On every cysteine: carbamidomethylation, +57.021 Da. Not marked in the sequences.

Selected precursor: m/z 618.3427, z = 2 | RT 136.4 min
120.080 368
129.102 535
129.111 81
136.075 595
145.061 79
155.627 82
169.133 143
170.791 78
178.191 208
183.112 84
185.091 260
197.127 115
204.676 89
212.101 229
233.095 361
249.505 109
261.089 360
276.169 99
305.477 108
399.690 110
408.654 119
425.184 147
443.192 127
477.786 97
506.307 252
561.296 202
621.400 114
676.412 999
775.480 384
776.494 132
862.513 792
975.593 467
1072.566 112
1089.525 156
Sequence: EMLSVGLGFLR[+14.0157] (0.85); or anything else (0.15)
PTMs: methylation on R11
Mass error: -2.9 ppm
Share of listed intensity explained: 50%
Organism: Homo sapiens
Assignments:
120.080 368 imm. F
129.102 535 ?
129.111 81 ?
136.075 595 ?
145.061 79 ?
155.627 82 ?
169.133 143 ?
170.791 78 ?
178.191 208 ?
183.112 84 ?
185.091 260 ?
197.127 115 ?
204.676 89 ?
212.101 229 ?
233.095 361 a2+
249.505 109 ?
261.089 360 b2+
276.169 99 ?
305.477 108 ?
399.690 110 ?
408.654 119 ?
425.184 147 ?
443.192 127 b4-H2O+
477.786 97 ?
506.307 252 y4+
561.296 202 ?
621.400 114 ?
676.412 999 y6+
775.480 384 y7+
776.494 132 ?
862.513 792 y8+
975.593 467 y9+
1072.566 112 ?
1089.525 156 ?

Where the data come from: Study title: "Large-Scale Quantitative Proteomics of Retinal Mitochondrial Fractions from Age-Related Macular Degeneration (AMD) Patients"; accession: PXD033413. Sample origin: Homo sapiens. Sample conditions: material: retinal pigment epithelium, organelle-enriched fraction; clinical group: early AMD (Minnesota Grading System stage 2). Digestion enzyme: trypsin. The instrument in this experiment was Orbitrap Fusion Lumos.